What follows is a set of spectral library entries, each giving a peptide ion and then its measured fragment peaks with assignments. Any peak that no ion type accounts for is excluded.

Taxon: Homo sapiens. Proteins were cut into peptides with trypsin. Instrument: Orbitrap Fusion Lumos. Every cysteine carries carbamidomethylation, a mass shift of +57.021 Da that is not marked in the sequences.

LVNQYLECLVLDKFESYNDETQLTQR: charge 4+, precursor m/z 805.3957
175.118 25 y1
185.164 45 a2
213.159 26 b2
230.113 13 internal TQ
243.108 31 internal NQ
244.129 7 internal DK
245.077 10 internal DE
303.177 18 y2
314.181 8 y5-H2O++
373.188 10 internal CLV
403.163 10 internal LEC
404.225 86 y3
406.172 17 internal NQY
455.263 11 b4
502.234 9 internal ECLV
517.309 94 y4
519.254 8 internal NQYL
601.294 8 b5-NH3
618.325 16 b5
628.340 16 y5-NH3
645.368 74 y5
729.386 9 y6-NH3
731.406 10 b6
746.416 100 y6
843.435 8 b7-NH3
857.441 19 y7-H2O
858.423 8 y7-NH3
860.461 9 b7
875.454 36 y7
973.461 7 y8-NH3
984.965 10 y16-H2O++
985.466 14 y16-NH3++
990.485 37 y8
993.978 10 y16++
994.473 17 y16++ 13C
1003.457 13 b8-NH3
1020.485 21 b8
1034.999 8 y17-NH3++
1043.510 12 y17++
1086.527 9 y9-H2O
1087.504 10 y9-NH3
1104.527 22 y9
1133.569 25 b9
1232.619 8 b10
1354.632 11 y11
1466.646 7 y12-NH3
P(correct): 99%